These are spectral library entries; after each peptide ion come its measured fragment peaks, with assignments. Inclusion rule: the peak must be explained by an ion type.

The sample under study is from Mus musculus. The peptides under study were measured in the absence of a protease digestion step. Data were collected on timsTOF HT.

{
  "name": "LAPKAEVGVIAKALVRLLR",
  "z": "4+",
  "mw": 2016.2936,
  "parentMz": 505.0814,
  "mz": [347.246,436.967,484.840,520.358,525.302,536.685,576.906,579.379,579.715,582.327,611.733,654.950,704.483,766.444,804.523],
  "intensity": [15,40,41,100,20,16,87,23,29,33,55,74,17,21,57],
  "label": ["y9^3","y12^3","y8^2","y9^2","internal PKAEV","y15^3","y10^2","y16^3","y16^3 M+1","internal PKAEVG","y17^3","y12^2","y13^2","b8","y15^2"]
}
Assignment confidence: 99%

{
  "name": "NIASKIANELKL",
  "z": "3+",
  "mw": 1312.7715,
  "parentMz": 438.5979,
  "mz": [300.168,357.180,400.254,456.280,464.793,508.311,543.830,616.369,670.378,687.406,783.464,800.481,928.587],
  "intensity": [43,27,56,32,29,41,100,76,29,92,27,50,28],
  "label": ["y5-NH3^2","internal NEL","internal IASK","y8-NH3^2","y8^2","y9^2","y10^2","y5","y6-NH3","y6","y7-NH3","y7","y8"]
}
Assignment confidence: 99%